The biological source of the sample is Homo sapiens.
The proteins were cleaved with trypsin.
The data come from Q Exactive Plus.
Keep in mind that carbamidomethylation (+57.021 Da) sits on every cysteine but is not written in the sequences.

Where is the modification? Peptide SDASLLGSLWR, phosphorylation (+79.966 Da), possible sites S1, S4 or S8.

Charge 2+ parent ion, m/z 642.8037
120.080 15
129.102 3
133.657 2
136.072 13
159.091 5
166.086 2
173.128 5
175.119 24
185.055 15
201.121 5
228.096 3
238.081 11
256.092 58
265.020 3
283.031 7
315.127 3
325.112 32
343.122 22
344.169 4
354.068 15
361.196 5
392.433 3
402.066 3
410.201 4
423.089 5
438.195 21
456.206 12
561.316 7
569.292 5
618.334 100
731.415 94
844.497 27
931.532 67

With the modification on S1 there is a fit to b2 at 283.031, b3 at 354.068 and y8 at 931.532; with it on S4 there is not. y5 at 618.334, y6 at 731.415 and y8 at 931.532 can be matched with the modification on S1, but not with it on S8. The answer is S1, corresponding to S[Phospho]DASLLGSLWR.

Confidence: very strong, 99%
Labelled peaks: {"159.091": "Imm-W", "173.128": "int. SL-CO", "175.119": "y1", "185.055": "b2-H3PO4", "201.121": "int. SL", "256.092": "b3-H3PO4", "265.020": "b2-H2O", "283.031": "b2", "343.122": "b4-H3PO4", "344.169": "y2-NH3", "354.068": "b3", "361.196": "y2", "423.089": "b4-H2O", "456.206": "b5-H3PO4", "561.316": "y4", "569.292": "b6-H3PO4", "618.334": "y5", "731.415": "y6", "844.497": "y7", "931.532": "y8"}